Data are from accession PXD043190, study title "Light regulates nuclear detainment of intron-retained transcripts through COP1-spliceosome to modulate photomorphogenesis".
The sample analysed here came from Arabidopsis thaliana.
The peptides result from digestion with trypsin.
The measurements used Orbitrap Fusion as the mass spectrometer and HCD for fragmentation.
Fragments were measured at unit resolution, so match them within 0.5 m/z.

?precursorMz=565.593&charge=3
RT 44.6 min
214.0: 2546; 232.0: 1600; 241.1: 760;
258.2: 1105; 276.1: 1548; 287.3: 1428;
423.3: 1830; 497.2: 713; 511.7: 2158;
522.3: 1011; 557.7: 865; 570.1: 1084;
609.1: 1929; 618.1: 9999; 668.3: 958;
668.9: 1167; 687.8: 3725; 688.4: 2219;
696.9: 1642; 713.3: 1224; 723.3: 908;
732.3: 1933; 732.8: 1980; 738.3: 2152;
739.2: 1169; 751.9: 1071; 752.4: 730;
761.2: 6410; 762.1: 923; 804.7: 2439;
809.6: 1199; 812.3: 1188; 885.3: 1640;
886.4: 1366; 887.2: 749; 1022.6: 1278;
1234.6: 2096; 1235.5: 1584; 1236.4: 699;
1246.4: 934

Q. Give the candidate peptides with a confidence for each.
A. SSGAGTPDHFSEVFEK
Conf.: 99%

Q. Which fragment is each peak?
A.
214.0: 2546 [b3-H2O+]; 232.0: 1600 [b3+]; 241.1: 760 [n/a];
258.2: 1105 [y2-H2O+]; 276.1: 1548 [y2+]; 287.3: 1428 [n/a];
423.3: 1830 [y3+]; 497.2: 713 [n/a]; 511.7: 2158 [y8++];
522.3: 1011 [y4+]; 557.7: 865 [n/a]; 570.1: 1084 [n/a];
609.1: 1929 [n/a]; 618.1: 9999 [y10++]; 668.3: 958 [y11++];
668.9: 1167 [n/a]; 687.8: 3725 [y12-H2O++]; 688.4: 2219 [n/a];
696.9: 1642 [y12++]; 713.3: 1224 [n/a]; 723.3: 908 [y13-H2O++];
732.3: 1933 [n/a]; 732.8: 1980 [y13++]; 738.3: 2152 [y6+];
739.2: 1169 [y6+ isotope]; 751.9: 1071 [y14-H2O++]; 752.4: 730 [n/a];
761.2: 6410 [y14++]; 762.1: 923 [n/a]; 804.7: 2439 [y15++];
809.6: 1199 [n/a]; 812.3: 1188 [n/a]; 885.3: 1640 [y7+];
886.4: 1366 [n/a]; 887.2: 749 [n/a]; 1022.6: 1278 [y8+];
1234.6: 2096 [y10+]; 1235.5: 1584 [y10+ isotope]; 1236.4: 699 [n/a];
1246.4: 934 [n/a]

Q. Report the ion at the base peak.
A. The ion y10++ accounts for m/z 618.1: the last 10 residues (PDHFSEVFEK), charge 2+.